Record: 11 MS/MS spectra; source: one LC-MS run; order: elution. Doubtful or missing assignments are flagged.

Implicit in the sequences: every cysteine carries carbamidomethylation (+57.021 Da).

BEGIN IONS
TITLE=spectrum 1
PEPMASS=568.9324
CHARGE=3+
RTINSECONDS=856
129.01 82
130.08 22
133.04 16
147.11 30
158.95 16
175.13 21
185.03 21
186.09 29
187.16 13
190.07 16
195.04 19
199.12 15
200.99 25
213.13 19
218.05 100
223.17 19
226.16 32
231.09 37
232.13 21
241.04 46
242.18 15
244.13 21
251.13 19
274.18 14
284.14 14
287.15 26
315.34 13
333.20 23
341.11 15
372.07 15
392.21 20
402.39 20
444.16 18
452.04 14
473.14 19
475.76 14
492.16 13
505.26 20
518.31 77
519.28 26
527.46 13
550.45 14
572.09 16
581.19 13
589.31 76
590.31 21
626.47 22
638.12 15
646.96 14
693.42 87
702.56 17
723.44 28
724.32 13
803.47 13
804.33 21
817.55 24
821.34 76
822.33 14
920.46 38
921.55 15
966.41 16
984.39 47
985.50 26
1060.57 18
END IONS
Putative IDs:
- EEGDNVDKDLAGQDAK with an M+1 precursor (prob. 99%)
PTMs: none
Molecular formula: C68H110N20O31
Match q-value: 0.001
Neutral mass: 1703.775 Da (M+1 peak)
Ions assigned:
147.11	y1
218.05	y2
231.09	a2
241.04	b2-H2O
333.20	y3
444.16	b8++ or y4-NH3
518.31	y5
519.28	y5 iso1
589.31	y6
590.31	y6 iso1
723.44	y14++
817.55	y8
984.39	b9-H2O
985.50	b9-H2O iso1
1060.57	y10

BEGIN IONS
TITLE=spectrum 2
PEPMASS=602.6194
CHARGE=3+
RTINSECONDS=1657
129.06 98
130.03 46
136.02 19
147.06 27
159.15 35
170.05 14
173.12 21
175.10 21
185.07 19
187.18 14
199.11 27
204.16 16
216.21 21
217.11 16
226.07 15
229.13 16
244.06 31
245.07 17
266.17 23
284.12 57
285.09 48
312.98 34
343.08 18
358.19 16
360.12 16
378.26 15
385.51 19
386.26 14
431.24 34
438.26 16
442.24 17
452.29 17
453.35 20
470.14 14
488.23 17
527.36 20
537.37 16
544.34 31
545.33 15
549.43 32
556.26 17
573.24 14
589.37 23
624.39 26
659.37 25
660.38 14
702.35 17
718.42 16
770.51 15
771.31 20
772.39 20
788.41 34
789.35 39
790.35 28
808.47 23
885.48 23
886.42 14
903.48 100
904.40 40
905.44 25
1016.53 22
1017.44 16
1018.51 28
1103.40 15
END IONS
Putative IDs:
- SKDQNESLDEDLFHK with an M+1 precursor (prob. 99%)
PTMs: none
Molecular formula: C76H117N21O30
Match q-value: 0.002
Neutral mass: 1804.836 Da (M+1 peak)
Ions assigned:
129.06	y1-H2O
147.06	y1
199.11	b2-NH3
216.21	b2 or y3++
266.17	y2-H2O
284.12	y2
431.24	y3
442.24	b4-NH3
527.36	y4-NH3
544.34	y4
556.26	b5-NH3
573.24	b5
659.37	y5
660.38	y5 iso1
702.35	b6
771.31	b7-H2O or y6-NH3
788.41	y6
789.35	b7
903.48	y7
904.40	y7 iso1
1016.53	y8
1103.40	y9

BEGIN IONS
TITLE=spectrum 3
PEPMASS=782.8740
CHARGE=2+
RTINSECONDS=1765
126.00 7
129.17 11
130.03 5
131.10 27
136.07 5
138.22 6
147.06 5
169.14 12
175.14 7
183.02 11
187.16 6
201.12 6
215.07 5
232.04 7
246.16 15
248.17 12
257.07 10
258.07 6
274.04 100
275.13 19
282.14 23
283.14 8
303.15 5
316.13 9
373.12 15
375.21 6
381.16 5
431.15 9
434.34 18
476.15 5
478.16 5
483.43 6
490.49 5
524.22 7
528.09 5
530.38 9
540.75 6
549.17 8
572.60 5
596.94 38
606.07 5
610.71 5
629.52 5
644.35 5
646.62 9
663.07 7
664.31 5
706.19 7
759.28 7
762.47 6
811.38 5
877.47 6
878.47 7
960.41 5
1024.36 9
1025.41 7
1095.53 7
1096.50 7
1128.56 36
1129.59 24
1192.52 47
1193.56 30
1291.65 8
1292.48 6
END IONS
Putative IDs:
- LCVPAM[Oxidation]N[Deamidated]VNDSVTK (prob. 70%)
- LCVPAM[Oxidation]NVN[Deamidated]DSVTK (prob. 25%)
Neutral mass: 1563.733 Da
Ions assigned under the best match:
129.17	y1-H2O
147.06	y1
246.16	a2
248.17	y2
257.07	b2-NH3
274.04	b2
373.12	b3
434.34	y4
549.17	y5
596.94	y11++
646.62	y12++
762.47	y7
877.47	y8
1024.36	y9
1025.41	y9 iso1
1095.53	y10
1192.52	y11
1193.56	y11 iso1
1291.65	y12
1292.48	y12 iso1

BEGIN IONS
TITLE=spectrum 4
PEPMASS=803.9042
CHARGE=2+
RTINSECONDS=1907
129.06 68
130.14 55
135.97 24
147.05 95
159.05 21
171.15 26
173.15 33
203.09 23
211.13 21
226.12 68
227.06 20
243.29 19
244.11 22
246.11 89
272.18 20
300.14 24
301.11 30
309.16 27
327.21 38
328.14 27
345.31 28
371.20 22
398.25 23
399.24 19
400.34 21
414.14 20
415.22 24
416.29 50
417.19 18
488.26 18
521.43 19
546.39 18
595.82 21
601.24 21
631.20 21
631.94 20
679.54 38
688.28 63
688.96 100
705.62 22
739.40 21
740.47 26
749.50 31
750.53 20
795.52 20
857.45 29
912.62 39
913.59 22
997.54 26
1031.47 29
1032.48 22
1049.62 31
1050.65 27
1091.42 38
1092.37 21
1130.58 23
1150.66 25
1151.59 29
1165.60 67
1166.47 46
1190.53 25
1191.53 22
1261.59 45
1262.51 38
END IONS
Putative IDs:
- DDPQTHYYAVAVVK with an M+1 precursor (prob. 99%)
PTMs: none
Molecular formula: C73H108N18O23
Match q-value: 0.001
Neutral mass: 1605.794 Da (M+1 peak)
Ions assigned:
129.06	y1-H2O
135.97	imm(Y)
147.05	y1
203.09	a2
246.11	y2
300.14	a3
327.21	y3-H2O
328.14	b3
345.31	y3
398.25	y4-H2O
416.29	y4
417.19	y4 iso1
546.39	b9++
595.82	b10++
688.28	y12++
749.50	y7
857.45	b7
912.62	y8
913.59	y8 iso1
1049.62	y9
1091.42	b9
1092.37	b9 iso1
1150.66	y10
1190.53	b10
1191.53	b10 iso1
1261.59	b11
1262.51	b11 iso1

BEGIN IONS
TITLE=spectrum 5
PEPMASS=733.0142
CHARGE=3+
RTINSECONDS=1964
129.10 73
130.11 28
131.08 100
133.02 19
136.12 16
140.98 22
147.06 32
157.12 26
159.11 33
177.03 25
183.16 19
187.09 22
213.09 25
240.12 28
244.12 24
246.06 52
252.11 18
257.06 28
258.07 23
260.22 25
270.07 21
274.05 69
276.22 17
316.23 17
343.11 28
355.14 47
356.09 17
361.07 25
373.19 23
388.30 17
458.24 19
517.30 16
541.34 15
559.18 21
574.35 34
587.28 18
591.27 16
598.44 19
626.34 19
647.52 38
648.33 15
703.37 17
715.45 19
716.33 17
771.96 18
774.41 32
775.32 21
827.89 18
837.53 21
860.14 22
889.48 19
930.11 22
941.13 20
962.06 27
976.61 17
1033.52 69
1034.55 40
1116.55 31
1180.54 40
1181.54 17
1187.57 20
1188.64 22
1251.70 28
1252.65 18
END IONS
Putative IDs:
- LCSVEQDLAM[Oxidation]GSDAEGEKIK with an M+1 precursor (prob. 99%)
PTMs: oxidation on M10
Molecular formula: C89H150N24O36S2
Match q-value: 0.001
Neutral mass: 2196.021 Da (M+1 peak)
Ions assigned:
129.10	y1-H2O
131.08	y2++
147.06	y1
246.06	a2
260.22	y2
274.05	b2
343.11	b3-H2O
361.07	b3
388.30	y3
517.30	y4
574.35	y5
591.27	y11++
626.34	y12++
703.37	y6
774.41	y7
889.48	y8
962.06	y18++
976.61	y9
1033.52	y10
1034.55	y10 iso1
1180.54	y11
1181.54	y11 iso1
1251.70	y12
1252.65	y12 iso1

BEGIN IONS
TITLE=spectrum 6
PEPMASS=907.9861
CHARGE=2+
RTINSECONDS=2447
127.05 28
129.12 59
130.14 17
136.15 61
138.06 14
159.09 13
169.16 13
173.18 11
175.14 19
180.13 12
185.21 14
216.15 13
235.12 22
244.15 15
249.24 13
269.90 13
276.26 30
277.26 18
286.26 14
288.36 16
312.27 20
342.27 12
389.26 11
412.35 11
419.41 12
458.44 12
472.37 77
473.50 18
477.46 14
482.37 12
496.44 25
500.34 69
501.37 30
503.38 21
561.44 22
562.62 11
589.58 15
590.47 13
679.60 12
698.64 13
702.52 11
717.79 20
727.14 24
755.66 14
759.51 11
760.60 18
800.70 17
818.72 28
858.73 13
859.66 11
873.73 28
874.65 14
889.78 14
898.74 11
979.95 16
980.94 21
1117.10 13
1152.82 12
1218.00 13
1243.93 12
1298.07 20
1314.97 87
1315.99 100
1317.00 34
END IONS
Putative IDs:
- SAGFHPTGSVLAVGTVTGR with an M+1 precursor (prob. 99%)
PTMs: none
Molecular formula: C79H128N24O25
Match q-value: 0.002
Neutral mass: 1813.958 Da (M+1 peak)
Ions assigned:
159.09	b2
175.14	y1
216.15	b3
472.37	a5
482.37	b5-H2O
500.34	b5
501.37	b5 iso1
698.64	b7
755.66	b8
760.60	y8
873.73	y9
874.65	y9 iso1
898.74	precursor-H2O++
1218.00	y13
1314.97	y14

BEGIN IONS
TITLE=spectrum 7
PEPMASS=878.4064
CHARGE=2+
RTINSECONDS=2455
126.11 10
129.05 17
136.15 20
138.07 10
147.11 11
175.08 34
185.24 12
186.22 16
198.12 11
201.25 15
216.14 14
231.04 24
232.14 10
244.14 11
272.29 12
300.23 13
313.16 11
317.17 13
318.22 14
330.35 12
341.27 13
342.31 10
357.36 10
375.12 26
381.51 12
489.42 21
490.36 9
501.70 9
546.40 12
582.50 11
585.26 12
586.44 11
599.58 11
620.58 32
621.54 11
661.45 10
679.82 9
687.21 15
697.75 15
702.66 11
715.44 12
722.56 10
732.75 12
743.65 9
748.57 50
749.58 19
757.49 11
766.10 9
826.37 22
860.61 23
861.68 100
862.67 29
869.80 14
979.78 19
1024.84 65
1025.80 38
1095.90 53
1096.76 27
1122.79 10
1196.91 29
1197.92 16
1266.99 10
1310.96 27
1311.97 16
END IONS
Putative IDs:
- DDSQNTAYLQMNSLR (prob. 85%)
- anything else (prob. 15%)
PTMs: none
Molecular formula: C71H114N22O28S
Neutral mass: 1754.798 Da
Ions assigned:
136.15	imm(Y)
175.08	y1
231.04	b2
300.23	b3-H2O
318.22	b3
357.36	y3-H2O
489.42	y4
490.36	y4 iso1
620.58	y5
621.54	y5 iso1
661.45	b6
715.44	b7-NH3
748.57	y6
749.58	y6 iso1
861.68	y7
862.67	y7 iso1
869.80	precursor-H2O++
1024.84	y8
1025.80	y8 iso1
1095.90	y9
1096.76	y9 iso1
1196.91	y10
1197.92	y10 iso1
1310.96	y11
1311.97	y11 iso1

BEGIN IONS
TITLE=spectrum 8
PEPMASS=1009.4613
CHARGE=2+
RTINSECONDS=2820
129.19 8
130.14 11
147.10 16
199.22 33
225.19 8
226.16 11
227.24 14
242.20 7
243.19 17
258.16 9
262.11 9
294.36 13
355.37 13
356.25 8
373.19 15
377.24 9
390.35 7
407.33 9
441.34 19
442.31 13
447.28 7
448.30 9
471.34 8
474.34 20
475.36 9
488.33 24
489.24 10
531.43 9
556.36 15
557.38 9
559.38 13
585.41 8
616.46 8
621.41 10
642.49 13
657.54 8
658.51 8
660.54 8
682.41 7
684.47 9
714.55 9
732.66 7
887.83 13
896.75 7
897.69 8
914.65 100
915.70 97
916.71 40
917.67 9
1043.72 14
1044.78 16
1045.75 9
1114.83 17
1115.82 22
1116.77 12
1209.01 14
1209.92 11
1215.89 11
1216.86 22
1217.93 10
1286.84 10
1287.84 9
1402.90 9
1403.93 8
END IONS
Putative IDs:
- LIQNM[Oxidation]DATAEPCTDFFK with an M+1 precursor (prob. 99%)
PTMs: oxidation on M5
Molecular formula: C87H133N21O30S2
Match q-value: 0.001
Neutral mass: 2016.908 Da (M+1 peak)
Ions assigned:
129.19	y1-H2O
130.14	y1-NH3
147.10	y1
199.22	a2
227.24	b2
294.36	y2
355.37	b3
441.34	y3
556.36	y4
616.46	b5
657.54	y5
714.55	b6-NH3
897.69	y7-NH3
914.65	y7
1043.72	y8
1114.83	y9
1215.89	y10
1286.84	y11
1287.84	y11 iso1

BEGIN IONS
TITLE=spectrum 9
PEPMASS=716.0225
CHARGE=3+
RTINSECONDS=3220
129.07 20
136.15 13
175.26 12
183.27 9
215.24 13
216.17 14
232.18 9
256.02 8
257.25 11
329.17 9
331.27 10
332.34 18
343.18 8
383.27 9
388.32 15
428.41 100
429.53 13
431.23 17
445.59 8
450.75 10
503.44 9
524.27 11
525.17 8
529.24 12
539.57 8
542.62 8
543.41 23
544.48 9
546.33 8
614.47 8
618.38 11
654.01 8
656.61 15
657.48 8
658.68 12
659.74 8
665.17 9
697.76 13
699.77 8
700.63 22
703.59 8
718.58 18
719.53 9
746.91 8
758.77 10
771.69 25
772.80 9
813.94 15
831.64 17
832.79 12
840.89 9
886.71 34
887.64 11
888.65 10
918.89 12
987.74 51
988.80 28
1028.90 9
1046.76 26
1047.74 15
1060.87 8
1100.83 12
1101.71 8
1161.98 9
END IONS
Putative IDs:
- KACADATLSQITN[Deamidated]N[Deamidated]IDPVGR (prob. 98%)
PTMs: deamidation on N13 and deamidation on N14
Molecular formula: C88H148N26O34S
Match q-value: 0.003
Source protein: Guanine nucleotide binding protein (G protein), beta polypeptide 1 (GNB1, A0A0B8RZJ8)
Position in protein: 23-42
Neutral mass: 2145.046 Da
Ions assigned:
175.26	y1
329.17	y6++
332.34	a3
428.41	y4
429.53	y4 iso1
543.41	y5
544.48	y5 iso1
656.61	y6
657.48	y6 iso1
658.68	y12++
700.63	b7-H2O
718.58	b7
719.53	b7 iso1
771.69	y7
772.80	y7 iso1
831.64	b8
886.71	y8
887.64	y8 iso1
987.74	y9
988.80	y9 iso1
1046.76	b10
1047.74	b10 iso1
1100.83	y10
1101.71	y10 iso1

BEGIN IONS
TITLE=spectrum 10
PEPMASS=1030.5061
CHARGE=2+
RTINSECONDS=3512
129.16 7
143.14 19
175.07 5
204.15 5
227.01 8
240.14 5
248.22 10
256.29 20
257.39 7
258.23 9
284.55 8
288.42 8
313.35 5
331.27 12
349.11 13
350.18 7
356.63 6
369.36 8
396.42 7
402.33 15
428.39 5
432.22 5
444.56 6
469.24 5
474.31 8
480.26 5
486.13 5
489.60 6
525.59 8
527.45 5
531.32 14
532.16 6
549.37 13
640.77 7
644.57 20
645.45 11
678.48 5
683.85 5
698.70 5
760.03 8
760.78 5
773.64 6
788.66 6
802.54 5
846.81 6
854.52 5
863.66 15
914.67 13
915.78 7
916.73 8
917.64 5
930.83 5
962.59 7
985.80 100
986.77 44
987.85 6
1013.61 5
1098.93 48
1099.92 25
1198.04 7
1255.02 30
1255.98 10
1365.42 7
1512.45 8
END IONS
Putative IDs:
- SCTAEEQGVLPEDLSGVIR (prob. 99%)
PTMs: only the fixed ones
Molecular formula: C85H142N24O33S
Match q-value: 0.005
Neutral mass: 2058.998 Da
Ions assigned:
248.22	b2
288.42	y2
331.27	b3-H2O
349.11	b3
369.36	y3-H2O
402.33	b4-H2O
444.56	y4
531.32	b5-H2O or y5
549.37	b5
644.57	y6
645.45	y6 iso1
678.48	b6
788.66	b7-H2O
863.66	b8
962.59	b9
985.80	y9
986.77	y9 iso1
1098.93	y10
1099.92	y10 iso1
1198.04	y11
1255.02	y12
1255.98	y12 iso1

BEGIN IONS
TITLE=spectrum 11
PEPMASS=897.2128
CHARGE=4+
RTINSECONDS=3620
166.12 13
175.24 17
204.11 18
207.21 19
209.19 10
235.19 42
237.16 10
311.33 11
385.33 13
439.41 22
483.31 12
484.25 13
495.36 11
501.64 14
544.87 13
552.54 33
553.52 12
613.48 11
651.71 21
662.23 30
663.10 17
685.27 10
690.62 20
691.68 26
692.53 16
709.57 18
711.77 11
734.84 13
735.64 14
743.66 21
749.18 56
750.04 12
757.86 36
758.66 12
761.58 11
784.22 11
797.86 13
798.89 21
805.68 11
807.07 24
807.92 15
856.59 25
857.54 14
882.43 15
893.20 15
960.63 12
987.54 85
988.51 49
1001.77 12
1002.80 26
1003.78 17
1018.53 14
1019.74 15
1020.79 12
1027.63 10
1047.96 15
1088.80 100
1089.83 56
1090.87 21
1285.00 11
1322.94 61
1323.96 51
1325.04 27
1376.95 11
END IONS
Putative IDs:
- QCLVAHPVNPPYHVPLVELVPHPETAPATMDR with an M+1 precursor (prob. 90%)
PTMs: only the fixed ones
Molecular formula: C161H250N44O45S2
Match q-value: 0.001
Neutral mass: 3584.822 Da (M+1 peak)
Ions assigned:
175.24	y1
385.33	b3-NH3
501.64	b4 or b9-H2O++
613.48	y11++
662.23	y12++
690.62	y6
691.68	y19+++ or b6-H2O
709.57	b6
711.77	y13++
743.66	y7-H2O
757.86	b13++
761.58	y7
807.07	b14++
856.59	y23+++
882.43	y16++
1001.77	b9-H2O
1002.80	b9-NH3
1003.78	b9-NH3 iso1
1019.74	b9
1020.79	b9 iso1
1088.80	y10
1089.83	y10 iso1
1322.94	y12
1323.96	y12 iso1
1376.95	b12

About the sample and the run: The material is from Sus scrofa domesticus. Proteomics of seminal plasma extracellular vesicles from boars with extremely high or low sperm motility, to find protein biomarkers related to sperm motility. Twelve boars were studied, six per motility group. Sample conditions: strain: Yorkshire; material: seminal plasma extracellular vesicles; extract: ultracentrifugation-isolated vesicles, urea lysis, FASP trypsin digest. The sample was digested using trypsin. Acquisition details: instrument Orbitrap Fusion, fragmentation HCD. Low-resolution MS/MS; allow 0.5 m/z on fragment masses.